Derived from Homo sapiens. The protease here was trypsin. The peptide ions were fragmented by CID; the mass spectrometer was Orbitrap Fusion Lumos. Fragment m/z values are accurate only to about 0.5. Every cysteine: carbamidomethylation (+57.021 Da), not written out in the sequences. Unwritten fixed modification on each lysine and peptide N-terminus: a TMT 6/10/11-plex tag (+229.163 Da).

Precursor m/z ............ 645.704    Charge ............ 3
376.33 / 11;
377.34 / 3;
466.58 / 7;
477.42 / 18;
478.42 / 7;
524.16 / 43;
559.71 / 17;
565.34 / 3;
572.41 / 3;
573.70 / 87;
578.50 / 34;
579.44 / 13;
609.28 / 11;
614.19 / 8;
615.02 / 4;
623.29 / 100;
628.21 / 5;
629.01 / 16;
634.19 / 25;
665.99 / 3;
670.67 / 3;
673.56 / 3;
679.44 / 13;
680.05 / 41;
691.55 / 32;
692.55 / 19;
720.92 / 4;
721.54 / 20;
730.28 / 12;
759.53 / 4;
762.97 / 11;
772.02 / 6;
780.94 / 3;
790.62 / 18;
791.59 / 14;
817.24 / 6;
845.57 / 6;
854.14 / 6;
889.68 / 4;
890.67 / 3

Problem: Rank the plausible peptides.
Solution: {"SLYSHNDVVLTTK": "very high, 99%"}

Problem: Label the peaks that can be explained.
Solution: 376.33 -> y1, 377.34 -> y1 isotope, 477.42 -> y2, 478.42 -> y2 isotope, 524.16 -> b7^2+, 573.70 -> b8^2+, 578.50 -> y3, 579.44 -> y3 isotope, 623.29 -> b9^2+, 673.56 -> y4-18, 679.44 -> b10^2+, 691.55 -> y4, 692.55 -> y4 isotope, 720.92 -> b11-18^2+, 730.28 -> b11^2+, 790.62 -> y5, 889.68 -> y6

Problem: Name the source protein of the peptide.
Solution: DDB1- and CUL4-associated factor 10 (DCAF10, Q5QP82), residues 523 to 535.